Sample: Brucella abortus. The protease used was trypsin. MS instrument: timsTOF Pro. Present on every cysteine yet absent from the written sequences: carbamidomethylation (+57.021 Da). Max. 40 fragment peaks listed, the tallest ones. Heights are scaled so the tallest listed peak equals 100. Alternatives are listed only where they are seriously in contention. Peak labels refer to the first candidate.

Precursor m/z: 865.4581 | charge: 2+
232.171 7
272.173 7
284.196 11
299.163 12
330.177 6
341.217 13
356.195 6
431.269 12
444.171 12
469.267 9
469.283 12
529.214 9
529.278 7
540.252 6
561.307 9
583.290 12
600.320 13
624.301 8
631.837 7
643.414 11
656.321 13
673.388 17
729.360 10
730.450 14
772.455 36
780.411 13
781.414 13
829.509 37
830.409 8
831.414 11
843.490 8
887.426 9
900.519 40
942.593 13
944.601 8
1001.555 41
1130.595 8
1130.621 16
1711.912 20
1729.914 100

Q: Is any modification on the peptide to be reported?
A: No, none to report.

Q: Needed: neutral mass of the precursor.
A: 1728.902 Da, found by subtracting 1.00728 from the m/z and multiplying the difference by 2.

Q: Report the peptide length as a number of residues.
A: Number of residues: 17.

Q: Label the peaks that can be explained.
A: parent at 1729.914 | y10 at 1001.555 | y9 at 900.519 | y7 at 772.455 | y6 at 673.388 | b6 at 600.320 | b4 at 341.217 | y15^2 at 780.411 | y4 at 431.269 | b5 at 469.283 | b6-NH3 at 583.290 | b3 at 284.196 | b7 at 729.360 | b9 at 887.426 | y11 at 1130.595 | y8 at 843.490 | b8 at 830.409

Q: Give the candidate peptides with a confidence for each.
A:
1. AVIGQMETGAVLENAVK, almost certain

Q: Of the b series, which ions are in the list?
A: b3, b4, b5, b6, b7, b8 and b9.

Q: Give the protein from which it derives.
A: Dehydratase, IlvD/Edd family (BruAb2_0293, Q579F7), residues 570 to 586.

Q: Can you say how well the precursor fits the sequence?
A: Calc. m/z 865.4613, error -3.7 ppm.